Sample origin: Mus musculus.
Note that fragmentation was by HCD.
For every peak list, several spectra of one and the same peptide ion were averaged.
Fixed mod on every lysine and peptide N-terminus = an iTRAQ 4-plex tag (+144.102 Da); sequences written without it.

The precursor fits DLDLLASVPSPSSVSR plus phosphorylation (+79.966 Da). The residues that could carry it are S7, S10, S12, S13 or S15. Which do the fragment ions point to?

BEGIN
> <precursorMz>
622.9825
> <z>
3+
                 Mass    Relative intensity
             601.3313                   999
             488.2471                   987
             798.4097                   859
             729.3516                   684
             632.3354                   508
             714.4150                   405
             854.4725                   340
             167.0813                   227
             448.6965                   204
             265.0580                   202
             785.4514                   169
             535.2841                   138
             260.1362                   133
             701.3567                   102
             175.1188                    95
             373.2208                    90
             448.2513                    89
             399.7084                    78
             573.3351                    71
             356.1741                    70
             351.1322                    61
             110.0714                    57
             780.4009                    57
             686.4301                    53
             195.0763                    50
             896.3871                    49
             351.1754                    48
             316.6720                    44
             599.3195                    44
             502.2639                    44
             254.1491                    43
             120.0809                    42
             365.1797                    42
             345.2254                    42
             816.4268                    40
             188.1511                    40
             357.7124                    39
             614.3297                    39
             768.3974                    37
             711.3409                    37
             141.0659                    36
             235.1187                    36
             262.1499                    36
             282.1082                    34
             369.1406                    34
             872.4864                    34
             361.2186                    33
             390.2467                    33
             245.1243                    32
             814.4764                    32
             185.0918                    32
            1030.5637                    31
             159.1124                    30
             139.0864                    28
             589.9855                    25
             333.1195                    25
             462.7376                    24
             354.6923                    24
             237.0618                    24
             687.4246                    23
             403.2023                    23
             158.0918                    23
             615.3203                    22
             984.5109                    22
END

With the modification on S10 there is a fit to y6^2 at 316.6720, y5 at 535.2841 and y6 at 632.3354; with it on S12 there is not. The observation of y8^2 at 448.6965, b7 at 872.4864 and y8 at 896.3871 is consistent with S10 and inconsistent with S7. A modification at S10 accounts for y4 at 448.2513, y5 at 535.2841 and y6 at 632.3354, whereas one at S13 does not. The modification is on S10: DLDLLASVPS(ph)PSSVSR.

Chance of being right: 99%
Assignments: {"158.0918": "y1-NH3", "167.0813": "PS-H2O internal", "175.1188": "y1", "185.0918": "PS internal", "237.0618": "PS(ph)-CO internal", "245.1243": "y2-NH3", "260.1362": "b1", "262.1499": "y2", "265.0580": "PS(ph) internal", "316.6720": "y6^2", "345.2254": "a2", "361.2186": "y3", "373.2208": "b2", "399.7084": "y8-H3PO4^2", "448.2513": "y4", "448.6965": "y8^2", "488.2471": "b3", "535.2841": "y5", "573.3351": "a4", "601.3313": "b4", "614.3297": "y6-H2O", "632.3354": "y6", "686.4301": "a5", "687.4246": "a5 M+1", "701.3567": "y7-H3PO4", "714.4150": "b5", "785.4514": "b6", "798.4097": "y8-H3PO4", "854.4725": "b7-H2O", "872.4864": "b7", "896.3871": "y8", "984.5109": "y10-H3PO4"}